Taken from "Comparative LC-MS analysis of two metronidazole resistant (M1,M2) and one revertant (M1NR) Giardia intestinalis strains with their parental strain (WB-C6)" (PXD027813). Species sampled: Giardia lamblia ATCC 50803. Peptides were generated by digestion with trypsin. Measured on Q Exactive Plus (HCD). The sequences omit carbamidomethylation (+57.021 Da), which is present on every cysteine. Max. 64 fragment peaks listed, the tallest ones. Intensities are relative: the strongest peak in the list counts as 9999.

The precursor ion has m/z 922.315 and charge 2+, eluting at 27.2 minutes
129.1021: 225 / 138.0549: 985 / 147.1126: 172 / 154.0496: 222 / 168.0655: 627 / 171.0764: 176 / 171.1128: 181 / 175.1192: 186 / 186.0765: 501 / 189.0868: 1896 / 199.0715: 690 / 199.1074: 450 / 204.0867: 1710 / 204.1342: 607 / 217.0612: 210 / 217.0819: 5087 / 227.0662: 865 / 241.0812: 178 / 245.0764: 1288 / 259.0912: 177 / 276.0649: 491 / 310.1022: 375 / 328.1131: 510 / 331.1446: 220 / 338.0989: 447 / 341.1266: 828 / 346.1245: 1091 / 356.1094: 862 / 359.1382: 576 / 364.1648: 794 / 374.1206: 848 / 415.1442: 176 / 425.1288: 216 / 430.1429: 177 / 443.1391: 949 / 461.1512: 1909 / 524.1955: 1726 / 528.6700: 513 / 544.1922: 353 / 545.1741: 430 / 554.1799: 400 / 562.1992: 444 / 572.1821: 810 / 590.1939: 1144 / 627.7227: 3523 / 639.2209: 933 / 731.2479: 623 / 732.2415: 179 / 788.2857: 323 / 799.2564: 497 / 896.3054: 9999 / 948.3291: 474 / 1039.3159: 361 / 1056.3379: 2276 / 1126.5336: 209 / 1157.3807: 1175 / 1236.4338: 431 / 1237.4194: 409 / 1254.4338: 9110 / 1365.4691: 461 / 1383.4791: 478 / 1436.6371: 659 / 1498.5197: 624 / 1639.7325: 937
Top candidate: SEEDEPTCPCDCCGK
Reliability: 99%
Elemental formula: C68H106N20O32S4
Calculated monoisotopic mass: 1842.6165 Da
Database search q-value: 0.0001
Protein: Uncharacterized protein (GL50803_0016648, A8BE31)
Position in protein: 748-762
Precursor neutral mass: 1842.615 Da
Residues whose order the peaks leave open: S1-E2
Peak labels:
| m/z | ion |
|---|---|
| 896.3054 | y(7) |
| 1254.4338 | y(10) |
| 217.0819 | b(2) |
| 627.7227 | y(10)(2+) |
| 1056.3379 | y(8) |
| 461.1512 | b(4) |
| 189.0868 | a(2) |
| 524.1955 | y(4) |
| 245.0764 | internal ED |
| 1157.3807 | y(9) |
| 590.1939 | b(5) |
| 346.1245 | b(3) |
| 443.1391 | b(4)-H2O |
| 639.2209 | y(5) |
| 227.0662 | internal ED-H2O |
| 356.1094 | internal EED-H2O |
| 374.1206 | internal EED |
| 341.1266 | internal PTC-H2O |
| 572.1821 | b(5)-H2O |
| 364.1648 | y(3) |
| 199.0715 | b(2)-H2O |
| 731.2479 | internal PTCPCD |
| 204.1342 | y(2) |
| 359.1382 | internal PTC |
| 528.6700 | y(8)(2+) |
| 328.1131 | b(3)-H2O |
| 799.2564 | y(6) |
| 276.0649 | internal CD |
| 1383.4791 | y(11) |
| 948.3291 | b(8) |
| 1365.4691 | y(11)-H2O |
| 199.1074 | internal PT |
| 562.1992 | a(5) |
| 1236.4338 | y(10)-H2O |
| 1237.4194 | y(10)-NH3 |
| 1039.3159 | y(8)-NH3 |
| 129.1021 | y(1)-H2O |
| 171.1128 | internal PT-CO |
| 241.0812 | internal EE-H2O |
| 259.0912 | internal EE |
| 147.1126 | y(1) |